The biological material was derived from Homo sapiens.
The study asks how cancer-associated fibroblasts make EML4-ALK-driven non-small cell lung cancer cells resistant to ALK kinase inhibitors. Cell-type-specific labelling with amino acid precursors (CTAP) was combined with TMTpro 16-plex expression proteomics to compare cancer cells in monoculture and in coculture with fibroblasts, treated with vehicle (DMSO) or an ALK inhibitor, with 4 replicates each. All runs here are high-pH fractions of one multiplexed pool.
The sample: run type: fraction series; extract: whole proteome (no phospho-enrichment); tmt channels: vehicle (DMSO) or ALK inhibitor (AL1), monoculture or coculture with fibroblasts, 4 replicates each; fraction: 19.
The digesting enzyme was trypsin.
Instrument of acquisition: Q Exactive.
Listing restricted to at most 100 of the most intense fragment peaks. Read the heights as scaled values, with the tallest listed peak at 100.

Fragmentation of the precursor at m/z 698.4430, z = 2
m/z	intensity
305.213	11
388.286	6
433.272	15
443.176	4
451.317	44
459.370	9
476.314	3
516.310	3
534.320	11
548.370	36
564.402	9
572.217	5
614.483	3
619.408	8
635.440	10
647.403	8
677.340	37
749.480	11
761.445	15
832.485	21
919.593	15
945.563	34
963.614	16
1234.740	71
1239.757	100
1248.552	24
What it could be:
- (tmtpro)-QTLNAIK(tmtpro), 99%
Molecular formula: C50[13C]14H112N12[15N]4O17
Calculated mass: 1394.8742 Da
Error: -2.0 ppm
Bond coverage: 6 of 6
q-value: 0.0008
Annotation: 305.213 (tag ion), 433.272 (b1), 451.317 (y1), 516.310 (b2-H2O), 534.320 (b2), 564.402 (y2), 619.408 (a3), 635.440 (y3), 647.403 (b3), 749.480 (y4), 761.445 (b4), 832.485 (b5), 945.563 (b6), 963.614 (y6)